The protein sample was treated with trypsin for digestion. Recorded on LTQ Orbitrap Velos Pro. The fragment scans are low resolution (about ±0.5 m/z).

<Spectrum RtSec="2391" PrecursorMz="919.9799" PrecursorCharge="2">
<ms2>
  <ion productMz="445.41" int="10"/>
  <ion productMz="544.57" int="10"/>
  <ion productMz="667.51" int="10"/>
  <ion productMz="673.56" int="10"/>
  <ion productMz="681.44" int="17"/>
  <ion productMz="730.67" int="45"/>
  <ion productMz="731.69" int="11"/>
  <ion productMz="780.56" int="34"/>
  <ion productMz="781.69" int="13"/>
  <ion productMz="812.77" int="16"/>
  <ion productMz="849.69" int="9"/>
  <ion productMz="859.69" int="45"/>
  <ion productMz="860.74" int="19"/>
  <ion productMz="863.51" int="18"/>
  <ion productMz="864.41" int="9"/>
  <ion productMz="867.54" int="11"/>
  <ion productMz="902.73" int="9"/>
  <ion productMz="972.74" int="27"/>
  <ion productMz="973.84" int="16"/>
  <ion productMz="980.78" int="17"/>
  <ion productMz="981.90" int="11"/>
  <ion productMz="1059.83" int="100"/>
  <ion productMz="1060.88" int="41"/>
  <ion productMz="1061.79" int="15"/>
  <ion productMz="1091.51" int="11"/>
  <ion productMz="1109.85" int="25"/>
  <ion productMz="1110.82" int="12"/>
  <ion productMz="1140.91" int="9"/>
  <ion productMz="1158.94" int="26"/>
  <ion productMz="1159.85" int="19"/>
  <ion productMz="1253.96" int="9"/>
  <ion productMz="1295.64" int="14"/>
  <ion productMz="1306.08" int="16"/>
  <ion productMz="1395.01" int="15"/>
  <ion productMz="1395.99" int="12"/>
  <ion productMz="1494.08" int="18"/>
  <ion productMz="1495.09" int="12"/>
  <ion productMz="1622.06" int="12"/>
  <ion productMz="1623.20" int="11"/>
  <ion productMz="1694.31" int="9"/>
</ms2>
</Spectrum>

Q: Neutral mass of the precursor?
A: It is 1837.945 Da, since (m/z − 1.00728) × 2 gives that value.

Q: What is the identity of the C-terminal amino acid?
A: Residue: lysine (K).

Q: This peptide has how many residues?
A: 16 residues long.

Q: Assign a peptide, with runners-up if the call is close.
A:
  IYEQFVSLEGEVVQAK (confident)

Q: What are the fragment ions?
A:
445.41,y4
544.57,y5
673.56,y6
730.67,y7
859.69,y8
972.74,y9
1059.83,y10
1158.94,y11
1306.08,y12
681.44,b5
780.56,b6
867.54,b7
980.78,b8
1109.85,b9
1295.64,b11
1395.01,b12
1494.08,b13
1622.06,b14
1140.91,y11-H2O
849.69,b7-H2O
731.69,y7 iso1
781.69,b6 iso1
860.74,y8 iso1
973.84,y9 iso1
981.90,b8 iso1
1060.88,y10 iso1
1110.82,b9 iso1
1159.85,y11 iso1
1395.99,b12 iso1
1495.09,b13 iso1
1623.20,b14 iso1